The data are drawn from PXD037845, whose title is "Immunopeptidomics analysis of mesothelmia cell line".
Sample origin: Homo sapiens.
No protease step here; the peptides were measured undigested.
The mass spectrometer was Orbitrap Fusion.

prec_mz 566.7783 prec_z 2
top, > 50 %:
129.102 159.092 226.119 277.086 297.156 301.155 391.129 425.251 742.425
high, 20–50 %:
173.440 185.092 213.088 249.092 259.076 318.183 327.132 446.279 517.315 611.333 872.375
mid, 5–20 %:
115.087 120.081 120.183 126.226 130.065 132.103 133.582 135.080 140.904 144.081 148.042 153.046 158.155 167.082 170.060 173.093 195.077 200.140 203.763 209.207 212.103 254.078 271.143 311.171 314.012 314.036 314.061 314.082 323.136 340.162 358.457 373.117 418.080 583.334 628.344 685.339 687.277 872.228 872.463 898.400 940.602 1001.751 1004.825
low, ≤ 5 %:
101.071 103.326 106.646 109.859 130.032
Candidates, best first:
- M(+15.99)ENPQAKWL [very strong, 99%]
Molecular formula: C50H77N13O15S; Intensity explained: 53%; Backbone bonds with an ion: 6 of 8; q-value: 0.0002; Source protein: Calmodulin-regulated spectrin-associated protein 2 (CAMSAP2, Q08AD1); Species: Homo sapiens; Order not fixed by the main ion series: M1-E2, P4-Q5
Interpreted peaks:
159.092: Imm-W
297.156: internal PQA
277.086: b2+
742.425: y6+
391.129: b3+
425.251: internal PQAK
327.132: b3-CH4SO+
517.315: y4+
249.092: a2+
259.076: b2-H2O+
611.333: internal PQAKW
318.183: y2+
213.088: b2-CH4SO+
446.279: y3+
340.162: internal NPQ
687.277: b6+
373.117: b3-H2O+
628.344: y5-NH3+
132.103: y1+
101.071: Imm-Q